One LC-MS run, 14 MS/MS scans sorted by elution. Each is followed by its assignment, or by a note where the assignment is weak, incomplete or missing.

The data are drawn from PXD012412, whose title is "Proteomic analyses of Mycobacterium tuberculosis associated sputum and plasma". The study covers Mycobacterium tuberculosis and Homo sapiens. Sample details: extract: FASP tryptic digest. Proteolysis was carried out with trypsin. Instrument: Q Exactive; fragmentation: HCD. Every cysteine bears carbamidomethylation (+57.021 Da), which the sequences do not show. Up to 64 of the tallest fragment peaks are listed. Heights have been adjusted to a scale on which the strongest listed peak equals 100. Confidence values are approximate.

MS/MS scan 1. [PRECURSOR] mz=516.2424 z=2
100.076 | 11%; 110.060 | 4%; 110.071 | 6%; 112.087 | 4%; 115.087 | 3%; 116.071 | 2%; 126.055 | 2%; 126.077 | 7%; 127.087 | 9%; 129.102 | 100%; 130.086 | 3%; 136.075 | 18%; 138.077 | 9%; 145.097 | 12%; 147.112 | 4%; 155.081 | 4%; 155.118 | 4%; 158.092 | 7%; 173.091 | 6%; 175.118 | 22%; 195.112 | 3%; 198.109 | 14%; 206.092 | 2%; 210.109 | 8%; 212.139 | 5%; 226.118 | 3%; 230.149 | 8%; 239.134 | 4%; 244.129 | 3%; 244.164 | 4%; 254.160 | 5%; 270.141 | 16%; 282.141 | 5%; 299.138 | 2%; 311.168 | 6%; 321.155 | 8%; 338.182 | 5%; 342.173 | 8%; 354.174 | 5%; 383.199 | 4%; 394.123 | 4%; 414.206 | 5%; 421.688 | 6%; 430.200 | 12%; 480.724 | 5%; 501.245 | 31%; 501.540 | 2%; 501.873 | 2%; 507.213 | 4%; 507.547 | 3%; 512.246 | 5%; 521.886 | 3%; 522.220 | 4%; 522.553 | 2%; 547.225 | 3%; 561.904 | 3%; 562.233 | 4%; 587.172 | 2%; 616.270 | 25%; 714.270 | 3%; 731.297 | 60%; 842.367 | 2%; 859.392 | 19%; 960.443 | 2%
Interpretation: ATKDDYYR - almost certain
Share of listed intensity explained: 48% | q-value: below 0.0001
Fragment matches:
imm. R-NH3: 112.09
imm. Y: 136.08
a2: 145.10
b2-H2O: 155.08
y1-NH3: 158.09
b2: 173.09
y1: 175.12
internal TK-H2O: 212.14
internal TK: 230.15
internal KD: 244.13
y2-NH3: 321.16
y2: 338.18
internal DDY: 394.12
y6-NH3++: 421.69
y6++: 430.20
y7++: 480.72
y3: 501.25
internal KDDY: 522.22
y4: 616.27
y5-NH3: 714.27
y5: 731.30
y6-NH3: 842.37
y6: 859.39
y7: 960.44

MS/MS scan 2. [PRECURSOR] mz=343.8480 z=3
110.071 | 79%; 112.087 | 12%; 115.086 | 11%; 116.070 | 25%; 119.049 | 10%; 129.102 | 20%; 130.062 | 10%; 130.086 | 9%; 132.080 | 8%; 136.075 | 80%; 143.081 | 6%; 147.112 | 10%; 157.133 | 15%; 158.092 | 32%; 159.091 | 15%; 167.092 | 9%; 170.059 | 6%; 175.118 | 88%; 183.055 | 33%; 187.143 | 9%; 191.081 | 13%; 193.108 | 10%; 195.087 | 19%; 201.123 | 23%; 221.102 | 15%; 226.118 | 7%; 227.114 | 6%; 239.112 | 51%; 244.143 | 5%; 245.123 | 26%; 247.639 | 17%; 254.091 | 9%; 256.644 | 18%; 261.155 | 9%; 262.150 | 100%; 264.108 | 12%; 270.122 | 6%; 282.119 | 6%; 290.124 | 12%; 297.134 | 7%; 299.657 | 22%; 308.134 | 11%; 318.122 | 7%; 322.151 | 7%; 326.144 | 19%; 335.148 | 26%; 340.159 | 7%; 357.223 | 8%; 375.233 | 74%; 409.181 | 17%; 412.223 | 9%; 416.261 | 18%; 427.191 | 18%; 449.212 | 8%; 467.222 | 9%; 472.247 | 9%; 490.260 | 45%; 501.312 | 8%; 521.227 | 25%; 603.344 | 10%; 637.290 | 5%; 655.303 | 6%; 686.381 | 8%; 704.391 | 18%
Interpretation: STHTLDLSR - almost certain
Share of listed intensity explained: 57% | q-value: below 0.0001
Fragment matches:
imm. H: 110.07
imm. R-NH3: 112.09
y1-NH3: 158.09
y1: 175.12
internal LS: 201.12
internal TH-H2O: 221.10
internal TH: 239.11
y2-H2O: 244.14
y2-NH3: 245.12
y2: 262.15
b3-H2O: 308.13
internal THT-H2O: 322.15
b3: 326.14
internal THT: 340.16
y3-H2O: 357.22
y3: 375.23
b4-H2O: 409.18
y7-H2O++: 412.22
b4: 427.19
internal HTLD: 467.22
y4-H2O: 472.25
y4: 490.26
y5: 603.34
b6-H2O: 637.29
b6: 655.30
y6-H2O: 686.38
y6: 704.39

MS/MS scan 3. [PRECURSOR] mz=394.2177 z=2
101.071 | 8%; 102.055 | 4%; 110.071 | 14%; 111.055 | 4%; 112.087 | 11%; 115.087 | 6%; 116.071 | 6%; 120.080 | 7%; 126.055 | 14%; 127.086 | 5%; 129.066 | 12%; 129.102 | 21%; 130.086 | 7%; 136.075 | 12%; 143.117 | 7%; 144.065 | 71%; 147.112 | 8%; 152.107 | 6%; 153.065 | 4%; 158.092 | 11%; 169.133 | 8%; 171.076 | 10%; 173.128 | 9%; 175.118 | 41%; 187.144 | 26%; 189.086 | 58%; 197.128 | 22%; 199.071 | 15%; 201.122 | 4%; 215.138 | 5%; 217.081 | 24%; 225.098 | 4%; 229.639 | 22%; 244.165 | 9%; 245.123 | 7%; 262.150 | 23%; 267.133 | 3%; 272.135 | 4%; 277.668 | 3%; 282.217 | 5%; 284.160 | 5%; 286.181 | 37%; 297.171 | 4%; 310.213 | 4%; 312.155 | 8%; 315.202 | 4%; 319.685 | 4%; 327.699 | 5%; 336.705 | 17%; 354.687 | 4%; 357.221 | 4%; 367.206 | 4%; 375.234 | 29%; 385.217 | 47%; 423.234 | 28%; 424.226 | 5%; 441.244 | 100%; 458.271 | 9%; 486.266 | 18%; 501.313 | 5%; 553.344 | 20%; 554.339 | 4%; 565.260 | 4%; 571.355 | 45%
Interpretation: VSPESIR - more likely than not
Fragment matches:
imm. E: 102.06
imm. R-NH3: 112.09
y1-NH3: 158.09
y1: 175.12
b3: 284.16
y3-H2O: 357.22
y3: 375.23
precursor-H2O++: 385.22
y4-H2O: 486.27

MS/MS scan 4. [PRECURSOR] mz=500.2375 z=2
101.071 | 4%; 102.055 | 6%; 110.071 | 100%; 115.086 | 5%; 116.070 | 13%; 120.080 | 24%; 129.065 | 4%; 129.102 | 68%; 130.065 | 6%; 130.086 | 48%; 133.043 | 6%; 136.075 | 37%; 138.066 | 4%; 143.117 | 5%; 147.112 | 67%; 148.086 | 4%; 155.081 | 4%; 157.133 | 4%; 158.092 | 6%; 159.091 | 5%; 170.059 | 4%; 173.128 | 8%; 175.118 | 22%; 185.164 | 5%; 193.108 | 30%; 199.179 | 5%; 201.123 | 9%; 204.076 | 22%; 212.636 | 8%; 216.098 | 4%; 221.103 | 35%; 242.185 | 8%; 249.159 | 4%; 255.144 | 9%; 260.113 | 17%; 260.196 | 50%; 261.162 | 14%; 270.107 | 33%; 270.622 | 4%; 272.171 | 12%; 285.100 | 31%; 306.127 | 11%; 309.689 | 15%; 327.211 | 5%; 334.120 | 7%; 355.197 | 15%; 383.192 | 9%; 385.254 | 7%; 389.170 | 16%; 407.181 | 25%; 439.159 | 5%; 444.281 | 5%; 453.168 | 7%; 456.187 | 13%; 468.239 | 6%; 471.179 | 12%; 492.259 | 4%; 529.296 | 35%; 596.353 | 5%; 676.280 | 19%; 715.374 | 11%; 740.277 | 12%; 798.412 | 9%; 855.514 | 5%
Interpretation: HM[+15.9949]WPGDIK - almost certain
Share of listed intensity explained: 60% | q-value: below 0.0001
Fragment matches:
imm. H: 110.07
y1-H2O: 129.10
y1-NH3: 130.09
y1: 147.11
imm. W: 159.09
b2-CH4SO: 221.10
y2-H2O: 242.19
y2: 260.20
internal PGD: 270.11
b2: 285.10
internal PGDI: 383.19
b3-CH4SO: 407.18
b3-H2O: 453.17
internal WPGD: 456.19
precursor-CH4SO++: 468.24
b3: 471.18
y5: 529.30
b6-CH4SO: 676.28
y6: 715.37
b6: 740.28
y7-CH4SO: 798.41

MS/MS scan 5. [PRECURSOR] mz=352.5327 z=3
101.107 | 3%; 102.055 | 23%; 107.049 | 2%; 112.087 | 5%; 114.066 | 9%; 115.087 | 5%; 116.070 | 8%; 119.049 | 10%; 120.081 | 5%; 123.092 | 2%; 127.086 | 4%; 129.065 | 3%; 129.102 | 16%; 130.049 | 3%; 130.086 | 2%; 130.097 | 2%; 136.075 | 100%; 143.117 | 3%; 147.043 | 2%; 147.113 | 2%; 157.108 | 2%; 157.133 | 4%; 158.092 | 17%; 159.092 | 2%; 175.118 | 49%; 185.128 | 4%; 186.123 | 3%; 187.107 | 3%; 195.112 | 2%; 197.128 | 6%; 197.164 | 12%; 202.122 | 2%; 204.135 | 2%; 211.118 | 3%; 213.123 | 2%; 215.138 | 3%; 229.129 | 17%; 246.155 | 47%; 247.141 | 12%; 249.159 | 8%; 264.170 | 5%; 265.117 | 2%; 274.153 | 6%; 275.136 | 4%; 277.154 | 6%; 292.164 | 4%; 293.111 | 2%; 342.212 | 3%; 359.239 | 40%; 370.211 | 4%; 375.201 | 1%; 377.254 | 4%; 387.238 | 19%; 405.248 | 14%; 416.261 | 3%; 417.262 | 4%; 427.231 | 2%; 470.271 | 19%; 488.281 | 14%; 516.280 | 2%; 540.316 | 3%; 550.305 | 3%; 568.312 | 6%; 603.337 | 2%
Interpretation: KYLYEIAR - almost certain
Share of listed intensity explained: 75% | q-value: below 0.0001
Fragment matches:
a1: 101.11
imm. E: 102.06
imm. R-NH3: 112.09
imm. Y: 136.08
y1-H2O: 157.11
internal IA-CO: 157.13
y1-NH3: 158.09
y1: 175.12
internal IA: 185.13
y2-NH3: 229.13
y2: 246.16
internal YL-CO: 249.16
a2: 264.17
internal YE-CO: 265.12
b2-H2O: 274.15
b2-NH3: 275.14
internal YL: 277.15
b2: 292.16
internal YE: 293.11
y3-NH3: 342.21
y3: 359.24
a3: 377.25
b3-H2O: 387.24
b3: 405.25
y4-H2O: 470.27
y4: 488.28
a4: 540.32
b4-H2O: 550.31
b4: 568.31

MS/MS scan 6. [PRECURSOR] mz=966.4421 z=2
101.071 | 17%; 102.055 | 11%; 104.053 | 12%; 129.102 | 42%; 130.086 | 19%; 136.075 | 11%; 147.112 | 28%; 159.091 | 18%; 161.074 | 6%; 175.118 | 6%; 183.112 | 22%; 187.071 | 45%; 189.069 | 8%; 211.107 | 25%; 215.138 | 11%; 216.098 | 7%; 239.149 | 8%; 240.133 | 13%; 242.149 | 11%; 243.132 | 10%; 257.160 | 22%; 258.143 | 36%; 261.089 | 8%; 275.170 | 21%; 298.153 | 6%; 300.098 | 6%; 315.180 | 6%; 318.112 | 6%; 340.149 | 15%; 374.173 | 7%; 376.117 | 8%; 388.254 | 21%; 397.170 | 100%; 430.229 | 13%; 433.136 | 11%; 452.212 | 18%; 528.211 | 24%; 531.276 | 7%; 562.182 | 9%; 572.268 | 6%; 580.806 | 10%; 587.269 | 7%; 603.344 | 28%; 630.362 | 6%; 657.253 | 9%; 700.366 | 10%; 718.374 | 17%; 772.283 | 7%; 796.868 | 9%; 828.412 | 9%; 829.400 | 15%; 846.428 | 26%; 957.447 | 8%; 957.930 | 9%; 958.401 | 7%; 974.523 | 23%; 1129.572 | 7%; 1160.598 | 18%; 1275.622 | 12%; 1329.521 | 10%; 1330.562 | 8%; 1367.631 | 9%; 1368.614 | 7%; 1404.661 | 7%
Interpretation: [-17.0265]-QVEGMEDWKQDSQLQK - almost certain
Share of listed intensity explained: 80% | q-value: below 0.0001
Fragment matches:
imm. Q: 101.07
imm. E: 102.06
imm. M: 104.05
y1-H2O: 129.10
y1-NH3: 130.09
y1: 147.11
imm. W: 159.09
internal GM-CO: 161.07
a2: 183.11
internal EG: 187.07
internal GM: 189.07
b2: 211.11
internal SQ: 216.10
internal QL: 242.15
y2-H2O: 257.16
y2-NH3: 258.14
internal ME: 261.09
y2: 275.17
internal EGM-H2O: 300.10
internal WK: 315.18
internal EGM: 318.11
b3: 340.15
internal MED: 376.12
y3: 388.25
b4: 397.17
internal GMED: 433.14
b5: 528.21
y9++: 580.81
y5: 603.34
b6: 657.25
y6-H2O: 700.37
y6: 718.37
b7: 772.28
y13++: 796.87
y7-H2O: 828.41
y7-NH3: 829.40
y7: 846.43
precursor-NH3++: 957.93
y8: 974.52
y9: 1160.60
y10: 1275.62
y11: 1404.66

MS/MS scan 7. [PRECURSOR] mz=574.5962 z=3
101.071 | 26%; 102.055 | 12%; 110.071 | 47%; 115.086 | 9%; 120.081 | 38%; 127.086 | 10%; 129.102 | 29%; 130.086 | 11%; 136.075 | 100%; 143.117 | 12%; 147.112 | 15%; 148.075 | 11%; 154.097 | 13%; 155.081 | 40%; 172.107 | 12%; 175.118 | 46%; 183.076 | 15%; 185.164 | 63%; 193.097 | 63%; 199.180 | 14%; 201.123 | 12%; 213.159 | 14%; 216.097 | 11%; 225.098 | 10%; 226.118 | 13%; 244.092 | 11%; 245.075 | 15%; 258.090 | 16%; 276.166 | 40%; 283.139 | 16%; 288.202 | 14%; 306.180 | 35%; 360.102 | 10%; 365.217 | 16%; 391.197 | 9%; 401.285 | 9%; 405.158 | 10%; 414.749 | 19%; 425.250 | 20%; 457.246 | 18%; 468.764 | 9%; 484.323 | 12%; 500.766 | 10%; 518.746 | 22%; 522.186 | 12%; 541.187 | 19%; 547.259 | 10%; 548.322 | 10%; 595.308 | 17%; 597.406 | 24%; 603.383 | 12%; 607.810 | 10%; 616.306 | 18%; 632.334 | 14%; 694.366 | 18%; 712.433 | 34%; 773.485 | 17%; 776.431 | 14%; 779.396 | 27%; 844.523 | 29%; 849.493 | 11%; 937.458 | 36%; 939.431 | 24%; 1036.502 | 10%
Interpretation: QADEDYSHDLM[+15.9949]LLR - almost certain
Share of listed intensity explained: 37% | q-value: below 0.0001
Fragment matches:
a1: 101.07
imm. E: 102.06
imm. H: 110.07
imm. Y: 136.08
a2: 172.11
y1: 175.12
b2-NH3: 183.08
y2: 288.20
internal DED: 360.10
y3: 401.29
y7-CH4SO++: 425.25
y7++: 457.25
y8-CH4SO++: 468.76
y4-CH4SO: 484.32
y8++: 500.77
b9-H2O++: 522.19
b5-H2O: 541.19
y4: 548.32
y5-CH4SO: 597.41
y6-CH4SO: 712.43
y6: 776.43
y7-CH4SO: 849.49

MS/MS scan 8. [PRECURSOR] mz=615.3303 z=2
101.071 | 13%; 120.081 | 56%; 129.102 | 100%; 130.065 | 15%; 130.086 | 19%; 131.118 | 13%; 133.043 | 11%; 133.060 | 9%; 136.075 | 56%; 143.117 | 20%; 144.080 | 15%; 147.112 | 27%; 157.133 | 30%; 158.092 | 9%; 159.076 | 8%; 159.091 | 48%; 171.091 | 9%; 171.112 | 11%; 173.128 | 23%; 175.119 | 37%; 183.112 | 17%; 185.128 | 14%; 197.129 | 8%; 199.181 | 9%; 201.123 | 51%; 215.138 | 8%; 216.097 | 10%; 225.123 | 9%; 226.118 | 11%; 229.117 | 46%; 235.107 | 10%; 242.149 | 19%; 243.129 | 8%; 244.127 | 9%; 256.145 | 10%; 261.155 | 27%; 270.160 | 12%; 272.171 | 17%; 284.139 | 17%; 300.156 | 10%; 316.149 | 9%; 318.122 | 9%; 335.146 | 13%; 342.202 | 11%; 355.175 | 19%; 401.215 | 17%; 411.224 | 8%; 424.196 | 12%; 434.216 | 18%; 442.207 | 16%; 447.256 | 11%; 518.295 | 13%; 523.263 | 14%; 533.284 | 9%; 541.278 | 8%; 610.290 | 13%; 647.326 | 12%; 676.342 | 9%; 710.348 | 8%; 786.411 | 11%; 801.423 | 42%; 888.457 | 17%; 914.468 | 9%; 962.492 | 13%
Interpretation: LDLSPWASVKN - almost certain
Share of listed intensity explained: 31% | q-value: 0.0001
Fragment matches:
y1: 133.06
imm. W: 159.09
a2: 201.12
b2: 229.12
y2-NH3: 244.13
y2: 261.16
internal DLS: 316.15
b3: 342.20
internal PWA: 355.18
y7++: 401.22
b4-H2O: 411.22
internal SPWA: 442.21
y4: 447.26
y5: 518.30
internal PWASV: 541.28
y7: 801.42
y8: 888.46

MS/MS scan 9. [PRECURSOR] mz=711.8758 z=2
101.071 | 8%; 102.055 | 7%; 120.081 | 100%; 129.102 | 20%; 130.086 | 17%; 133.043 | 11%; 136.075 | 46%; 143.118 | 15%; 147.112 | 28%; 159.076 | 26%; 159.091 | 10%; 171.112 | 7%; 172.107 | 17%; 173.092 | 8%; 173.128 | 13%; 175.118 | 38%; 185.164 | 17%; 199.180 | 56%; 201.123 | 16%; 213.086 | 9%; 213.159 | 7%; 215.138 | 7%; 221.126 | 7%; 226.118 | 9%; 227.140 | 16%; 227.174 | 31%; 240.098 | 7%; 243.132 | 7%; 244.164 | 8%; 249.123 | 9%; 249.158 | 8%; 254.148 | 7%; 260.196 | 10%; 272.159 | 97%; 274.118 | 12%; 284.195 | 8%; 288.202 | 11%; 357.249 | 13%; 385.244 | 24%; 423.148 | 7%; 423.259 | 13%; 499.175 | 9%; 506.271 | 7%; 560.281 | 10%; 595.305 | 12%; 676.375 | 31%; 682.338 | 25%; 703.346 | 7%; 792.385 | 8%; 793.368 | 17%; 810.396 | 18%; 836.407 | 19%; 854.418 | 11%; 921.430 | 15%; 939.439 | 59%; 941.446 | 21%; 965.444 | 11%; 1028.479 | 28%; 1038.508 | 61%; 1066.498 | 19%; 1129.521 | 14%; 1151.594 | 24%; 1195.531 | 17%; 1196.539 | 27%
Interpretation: TGLLVEQSGDYIK - almost certain
Share of listed intensity explained: 56% | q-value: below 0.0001
Fragment matches:
imm. Q: 101.07
imm. E: 102.06
y1-H2O: 129.10
y1-NH3: 130.09
imm. Y: 136.08
internal GL-CO: 143.12
y1: 147.11
b2: 159.08
internal GL: 171.11
internal LV-CO: 185.16
internal LL-CO: 199.18
internal LV: 213.16
internal LL: 227.17
a3: 244.16
b3-H2O: 254.15
y2: 260.20
b3: 272.16
internal GLL: 284.20
a4: 357.25
b4: 385.24
internal SGDY: 423.15
y3: 423.26
y5: 595.31
y6: 682.34
y7-H2O: 792.39
y7-NH3: 793.37
y7: 810.40
y8-H2O: 921.43
y8: 939.44
y9: 1038.51
y10: 1151.59

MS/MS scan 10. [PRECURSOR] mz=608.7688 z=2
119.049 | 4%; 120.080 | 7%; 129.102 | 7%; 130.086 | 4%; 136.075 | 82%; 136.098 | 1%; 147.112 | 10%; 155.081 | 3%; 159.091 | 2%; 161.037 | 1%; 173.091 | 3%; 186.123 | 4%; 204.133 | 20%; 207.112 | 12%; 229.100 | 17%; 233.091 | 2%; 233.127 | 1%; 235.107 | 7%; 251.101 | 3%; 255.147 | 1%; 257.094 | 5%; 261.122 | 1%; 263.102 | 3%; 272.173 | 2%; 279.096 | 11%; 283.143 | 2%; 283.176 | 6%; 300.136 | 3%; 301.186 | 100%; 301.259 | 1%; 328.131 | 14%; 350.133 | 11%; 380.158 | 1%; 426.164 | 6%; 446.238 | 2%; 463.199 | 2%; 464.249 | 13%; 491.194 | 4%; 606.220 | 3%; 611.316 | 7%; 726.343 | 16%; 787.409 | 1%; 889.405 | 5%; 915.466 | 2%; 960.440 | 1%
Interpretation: not identified

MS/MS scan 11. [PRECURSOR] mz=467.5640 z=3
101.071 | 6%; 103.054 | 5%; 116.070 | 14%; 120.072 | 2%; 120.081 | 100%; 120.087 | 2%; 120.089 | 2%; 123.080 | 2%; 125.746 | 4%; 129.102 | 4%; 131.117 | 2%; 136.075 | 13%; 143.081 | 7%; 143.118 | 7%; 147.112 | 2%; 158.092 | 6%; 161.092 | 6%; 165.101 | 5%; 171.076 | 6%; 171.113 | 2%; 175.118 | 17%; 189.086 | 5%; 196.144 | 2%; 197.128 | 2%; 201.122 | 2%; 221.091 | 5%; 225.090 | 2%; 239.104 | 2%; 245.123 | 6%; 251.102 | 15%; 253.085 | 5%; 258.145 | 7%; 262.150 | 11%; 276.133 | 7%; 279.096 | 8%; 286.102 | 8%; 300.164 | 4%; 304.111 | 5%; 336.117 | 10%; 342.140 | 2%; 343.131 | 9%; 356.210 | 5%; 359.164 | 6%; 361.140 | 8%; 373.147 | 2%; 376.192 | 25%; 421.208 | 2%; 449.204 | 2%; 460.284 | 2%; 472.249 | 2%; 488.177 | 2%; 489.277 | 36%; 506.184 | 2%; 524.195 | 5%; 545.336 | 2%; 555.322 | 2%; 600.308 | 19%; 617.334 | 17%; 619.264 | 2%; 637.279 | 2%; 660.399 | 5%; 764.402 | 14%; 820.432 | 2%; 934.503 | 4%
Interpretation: STDYGIFQINSR - almost certain
Share of listed intensity explained: 77% | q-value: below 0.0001
Fragment matches:
imm. Q: 101.07
imm. F: 120.08
imm. Y: 136.08
internal GI-CO: 143.12
y1-NH3: 158.09
a2: 161.09
b2-H2O: 171.08
internal GI: 171.11
y1: 175.12
b2: 189.09
internal YG: 221.09
y2-NH3: 245.12
internal DY-CO: 251.10
y2: 262.15
internal FQ: 276.13
internal DY: 279.10
b3-H2O: 286.10
y5-H2O++: 300.16
b3: 304.11
internal DYG: 336.12
y3-NH3: 359.16
y3: 376.19
internal DYGI: 449.20
y4-NH3: 472.25
y4: 489.28
b5-H2O: 506.18
b5: 524.20
y5-NH3: 600.31
y5: 617.33
b6-H2O: 619.26
b6: 637.28
y6: 764.40
y8: 934.50

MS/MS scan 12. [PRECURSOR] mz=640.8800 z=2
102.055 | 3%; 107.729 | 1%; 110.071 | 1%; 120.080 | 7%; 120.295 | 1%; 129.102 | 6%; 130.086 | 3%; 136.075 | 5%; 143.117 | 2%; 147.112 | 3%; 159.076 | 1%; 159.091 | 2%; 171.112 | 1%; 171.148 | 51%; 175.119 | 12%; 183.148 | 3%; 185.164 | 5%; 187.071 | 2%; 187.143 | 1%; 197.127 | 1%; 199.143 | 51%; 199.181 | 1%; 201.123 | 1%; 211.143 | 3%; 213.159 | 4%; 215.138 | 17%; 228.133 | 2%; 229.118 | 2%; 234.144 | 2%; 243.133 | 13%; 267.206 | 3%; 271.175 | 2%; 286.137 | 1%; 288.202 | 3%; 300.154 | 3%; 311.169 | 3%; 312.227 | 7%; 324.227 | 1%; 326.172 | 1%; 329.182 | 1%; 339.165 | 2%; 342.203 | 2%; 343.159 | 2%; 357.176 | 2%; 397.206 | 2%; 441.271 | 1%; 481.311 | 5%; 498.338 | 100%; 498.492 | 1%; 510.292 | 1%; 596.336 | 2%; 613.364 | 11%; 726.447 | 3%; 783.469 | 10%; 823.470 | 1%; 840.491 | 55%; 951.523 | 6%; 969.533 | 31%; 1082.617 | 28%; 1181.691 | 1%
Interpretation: VVLEGGIDPILR - almost certain
Share of listed intensity explained: 90% | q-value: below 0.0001
Fragment matches:
imm. E: 102.06
internal GI-CO: 143.12
internal EG-CO: 159.08
internal GI: 171.11
a2: 171.15
y1: 175.12
internal PI-CO: 183.15
internal VL-CO: 185.16
internal EG: 187.07
b2: 199.14
internal ID-CO: 201.12
internal PI: 211.14
internal VL: 213.16
internal LE-CO: 215.14
internal GGI: 228.13
internal ID: 229.12
internal LE: 243.13
y2-NH3: 271.18
internal GID: 286.14
y2: 288.20
internal LEG: 300.15
b3: 312.23
internal PIL: 324.23
internal IDP: 326.17
internal VLE: 342.20
internal GGID: 343.16
internal LEGG: 357.18
b4: 441.27
y4-NH3: 481.31
y4: 498.34
y5-NH3: 596.34
y5: 613.36
y6: 726.45
y7: 783.47
y8-NH3: 823.47
y8: 840.49
y9-H2O: 951.52
y9: 969.53
y10: 1082.62
y11: 1181.69

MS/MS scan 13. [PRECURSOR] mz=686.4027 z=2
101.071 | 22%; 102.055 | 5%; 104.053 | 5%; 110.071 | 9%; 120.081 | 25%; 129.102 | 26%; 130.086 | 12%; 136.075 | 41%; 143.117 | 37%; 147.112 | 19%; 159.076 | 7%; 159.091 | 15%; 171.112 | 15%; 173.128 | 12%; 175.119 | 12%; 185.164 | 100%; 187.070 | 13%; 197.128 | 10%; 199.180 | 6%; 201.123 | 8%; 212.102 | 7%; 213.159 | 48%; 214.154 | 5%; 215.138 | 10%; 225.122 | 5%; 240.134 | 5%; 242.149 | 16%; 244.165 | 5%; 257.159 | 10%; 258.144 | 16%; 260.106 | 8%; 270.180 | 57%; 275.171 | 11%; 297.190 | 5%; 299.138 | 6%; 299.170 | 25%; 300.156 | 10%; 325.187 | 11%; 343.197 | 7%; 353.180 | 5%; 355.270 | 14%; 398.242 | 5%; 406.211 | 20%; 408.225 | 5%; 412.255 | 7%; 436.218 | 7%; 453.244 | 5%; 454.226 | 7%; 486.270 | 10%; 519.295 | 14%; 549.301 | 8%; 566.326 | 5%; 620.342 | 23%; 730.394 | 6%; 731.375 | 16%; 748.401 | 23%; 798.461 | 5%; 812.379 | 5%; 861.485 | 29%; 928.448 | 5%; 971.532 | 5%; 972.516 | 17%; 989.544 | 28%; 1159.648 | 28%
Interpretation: LVGIQIQTLMQK - almost certain
Share of listed intensity explained: 72% | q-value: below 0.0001
Fragment matches:
imm. Q: 101.07
imm. M: 104.05
y1-H2O: 129.10
y1-NH3: 130.09
internal GI-CO: 143.12
y1: 147.11
internal GI: 171.11
a2: 185.16
internal TL-H2O: 197.13
b2: 213.16
internal IQ-CO: 214.15
internal TL: 215.14
internal IQ: 242.15
y2-H2O: 257.16
y2-NH3: 258.14
internal MQ: 260.11
b3: 270.18
y2: 275.17
internal GIQ: 299.17
internal IQT-H2O: 325.19
internal IQT: 343.20
internal VGIQ: 398.24
y3: 406.21
internal GIQI: 412.26
y8-H2O++: 486.27
y4: 519.30
y5: 620.34
y6-H2O: 730.39
y6-NH3: 731.38
y6: 748.40
y7: 861.49
y8-H2O: 971.53
y8-NH3: 972.52
y8: 989.54
y10: 1159.65

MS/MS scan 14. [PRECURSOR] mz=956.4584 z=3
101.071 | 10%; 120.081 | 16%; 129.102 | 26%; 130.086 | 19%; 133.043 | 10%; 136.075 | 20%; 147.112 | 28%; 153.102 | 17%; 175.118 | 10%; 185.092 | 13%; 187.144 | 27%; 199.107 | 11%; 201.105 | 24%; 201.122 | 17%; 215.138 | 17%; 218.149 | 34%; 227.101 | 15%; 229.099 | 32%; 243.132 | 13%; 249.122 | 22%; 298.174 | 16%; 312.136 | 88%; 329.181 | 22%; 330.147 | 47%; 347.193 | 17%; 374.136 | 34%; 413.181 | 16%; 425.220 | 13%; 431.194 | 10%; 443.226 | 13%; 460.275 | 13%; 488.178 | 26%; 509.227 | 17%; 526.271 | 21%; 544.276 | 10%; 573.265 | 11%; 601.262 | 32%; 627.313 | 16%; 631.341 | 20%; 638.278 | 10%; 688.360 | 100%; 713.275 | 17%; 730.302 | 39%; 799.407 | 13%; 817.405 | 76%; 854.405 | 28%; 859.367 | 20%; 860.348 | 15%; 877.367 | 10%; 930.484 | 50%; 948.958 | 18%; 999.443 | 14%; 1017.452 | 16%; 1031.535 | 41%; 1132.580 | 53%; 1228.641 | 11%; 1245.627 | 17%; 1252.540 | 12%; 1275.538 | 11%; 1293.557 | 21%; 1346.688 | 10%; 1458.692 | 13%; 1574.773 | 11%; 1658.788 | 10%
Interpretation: EFPEM[+15.9949]NLESVTPMTLTTLEGGNLEAK - highly likely
Share of listed intensity explained: 74% | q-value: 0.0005
Fragment matches:
imm. F: 120.08
y1-H2O: 129.10
y1-NH3: 130.09
y1: 147.11
internal TL-CO: 187.14
internal TP: 199.11
internal PM-CO: 201.11
y2-NH3: 201.12
internal TL: 215.14
y2: 218.15
internal PE: 227.10
internal PM: 229.10
internal LE: 243.13
a2: 249.12
internal VTP: 298.17
internal TPM-H2O: 312.14
y3-H2O: 329.18
internal TPM: 330.15
y3: 347.19
internal PEM[+15.9949]: 374.14
internal TPMT: 431.19
y4: 460.28
internal PEM[+15.9949]N: 488.18
internal PMTLT: 544.28
internal PEM[+15.9949]NL: 601.26
y6: 631.34
y7: 688.36
internal PEM[+15.9949]NLE: 730.30
y8: 817.41
b7-H2O: 859.37
b7-NH3: 860.35
b7: 877.37
y9: 930.48
y10: 1031.54
y11: 1132.58
y12-NH3: 1228.64
b11-H2O: 1275.54
b11: 1293.56